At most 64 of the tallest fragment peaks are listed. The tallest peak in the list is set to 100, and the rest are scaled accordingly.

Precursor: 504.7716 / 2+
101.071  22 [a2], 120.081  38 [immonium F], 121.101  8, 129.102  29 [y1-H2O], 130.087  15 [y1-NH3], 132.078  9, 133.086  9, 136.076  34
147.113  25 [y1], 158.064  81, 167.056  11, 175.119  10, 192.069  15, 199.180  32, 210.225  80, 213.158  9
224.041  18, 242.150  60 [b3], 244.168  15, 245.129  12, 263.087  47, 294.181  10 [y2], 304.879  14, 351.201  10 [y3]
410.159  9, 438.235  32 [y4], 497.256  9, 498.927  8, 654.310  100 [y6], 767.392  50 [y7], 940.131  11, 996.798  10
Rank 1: GALLSESGFK
Estimated probability: 99%
Formula: C45H73N11O15; Monoisotopic mass: 1007.5288 Da; Precursor error: -0.1 ppm; Cleavages seen: 6 of 9; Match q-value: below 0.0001; Protein: PTS system mannose-specific EIIBCA component (manP, O31645); Protein's organism: Bacillus subtilis; Observed mass: 1007.529 Da

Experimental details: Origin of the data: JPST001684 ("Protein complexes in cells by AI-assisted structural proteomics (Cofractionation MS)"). The sample material stems from Bacillus subtilis subsp. subtilis str. 168. Conditions of this sample: strain: 168. The proteins underwent trypsin digestion. Spectra were acquired on Q Exactive.